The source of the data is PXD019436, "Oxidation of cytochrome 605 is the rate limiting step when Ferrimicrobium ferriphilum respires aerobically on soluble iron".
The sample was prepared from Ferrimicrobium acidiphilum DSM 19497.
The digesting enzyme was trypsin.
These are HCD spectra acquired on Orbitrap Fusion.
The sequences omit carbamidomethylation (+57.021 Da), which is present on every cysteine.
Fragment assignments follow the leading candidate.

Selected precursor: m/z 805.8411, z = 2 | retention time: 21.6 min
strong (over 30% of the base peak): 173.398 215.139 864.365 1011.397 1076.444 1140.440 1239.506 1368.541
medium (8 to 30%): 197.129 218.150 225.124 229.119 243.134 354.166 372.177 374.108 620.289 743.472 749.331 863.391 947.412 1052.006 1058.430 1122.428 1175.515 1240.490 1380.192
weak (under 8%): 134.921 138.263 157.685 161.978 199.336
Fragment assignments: 1140.440 is y10 | 215.139 is a2 | 864.365 is y8 | 1011.397 is y9 | 1076.444 is y10-CH4SO | 1239.506 is y11 | 1368.541 is y12 | 620.289 is y6 | 354.166 is b3-H2O | 372.177 is b3 | 225.124 is b2-H2O | 1122.428 is y10-H2O | 243.134 is b2 | 229.119 is internal EV | 218.150 is y2 | 749.331 is y7
Top candidate: EIEVEM(ox)DEGTDQ(deam)AK, probability 95%
Molecular formula: C64H103N15O31S | Calculated mass: 1609.6665 Da | Share of listed intensity explained: 69% | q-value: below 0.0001 | Protein's organism: Ferrimicrobium acidiphilum | Measured neutral mass: 1609.668 Da | Order not shown by the fragments: E1-I2, G9-Q12, A13-K14